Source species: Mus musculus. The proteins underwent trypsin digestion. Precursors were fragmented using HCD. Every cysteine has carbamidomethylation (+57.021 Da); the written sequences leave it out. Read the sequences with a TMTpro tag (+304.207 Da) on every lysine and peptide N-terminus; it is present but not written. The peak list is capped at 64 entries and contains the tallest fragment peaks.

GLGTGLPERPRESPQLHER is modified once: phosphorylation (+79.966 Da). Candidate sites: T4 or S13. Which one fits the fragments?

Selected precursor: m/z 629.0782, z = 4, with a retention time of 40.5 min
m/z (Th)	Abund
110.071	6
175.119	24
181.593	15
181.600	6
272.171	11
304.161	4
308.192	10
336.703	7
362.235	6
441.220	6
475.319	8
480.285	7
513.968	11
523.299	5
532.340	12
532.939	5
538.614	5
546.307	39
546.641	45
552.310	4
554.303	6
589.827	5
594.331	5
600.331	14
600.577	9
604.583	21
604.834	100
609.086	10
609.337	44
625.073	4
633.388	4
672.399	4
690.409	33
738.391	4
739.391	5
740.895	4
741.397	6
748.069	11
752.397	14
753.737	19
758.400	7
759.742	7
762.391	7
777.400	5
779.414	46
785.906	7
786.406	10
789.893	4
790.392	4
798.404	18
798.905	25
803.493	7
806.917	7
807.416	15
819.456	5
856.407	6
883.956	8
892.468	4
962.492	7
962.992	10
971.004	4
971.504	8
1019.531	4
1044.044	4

S13 is the site: GLGTGLPERPRES(+79.97)PQLHER. Ion evidence (b11³⁺ at 480.285, b5 at 690.409 and b6 at 803.493) fits S13, not T4.

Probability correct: 0.99
Annotation:
y1: 175.119
y2: 304.161
y3: 441.220
y4: 554.303
y6: 779.414
b1: 362.235
b2: 475.319
b3: 532.340
b4: 633.388
b5: 690.409
b6: 803.493
b11³⁺: 480.285
b12³⁺: 523.299
y6-NH3: 762.391
y13-H3PO4²⁺: 806.917
y17-H3PO4²⁺: 971.004
b5-H2O: 672.399
precursor-H3PO4⁴⁺: 604.583
H immonium: 110.071
y17-H3PO4²⁺ iso1: 971.504